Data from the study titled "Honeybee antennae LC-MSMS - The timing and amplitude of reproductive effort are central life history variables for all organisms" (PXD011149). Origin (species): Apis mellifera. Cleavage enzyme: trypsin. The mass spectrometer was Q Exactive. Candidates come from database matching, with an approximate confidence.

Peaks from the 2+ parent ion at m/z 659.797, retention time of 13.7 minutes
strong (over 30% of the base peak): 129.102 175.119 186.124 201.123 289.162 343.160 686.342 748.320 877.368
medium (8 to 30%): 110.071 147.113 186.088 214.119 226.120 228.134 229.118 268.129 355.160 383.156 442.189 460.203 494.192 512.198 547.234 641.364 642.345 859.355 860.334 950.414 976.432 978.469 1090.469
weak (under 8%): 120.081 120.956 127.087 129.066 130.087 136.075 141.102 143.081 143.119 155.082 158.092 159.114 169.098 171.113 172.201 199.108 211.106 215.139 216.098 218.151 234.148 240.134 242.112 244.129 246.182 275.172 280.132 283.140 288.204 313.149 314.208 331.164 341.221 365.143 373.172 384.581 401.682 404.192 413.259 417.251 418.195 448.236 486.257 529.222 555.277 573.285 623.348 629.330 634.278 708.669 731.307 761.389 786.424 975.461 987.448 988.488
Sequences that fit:
1. DINVENTEDNR [secure]
PTMs: none
Chemical formula: C51H83N17O24
Monoisotopic mass: 1317.5797 Da
Protein: Fructose-bisphosphate aldolase (LOC550785, A0A7M7R9E8)
Organism: Apis mellifera
Peak annotations: y1 (175.12), y2 (289.16), y3 (404.19), y5 (634.28), y6 (748.32), y7 (877.37), y8 (976.43), y9 (1090.47), b2 (229.12), b3 (343.16), y1-NH3 (158.09), y7-H2O (859.36), y7-NH3 (860.33), b2-H2O (211.11), a2 (201.12), NV-CO internal (186.12), NV internal (214.12), NT internal (216.10), IN internal (228.13)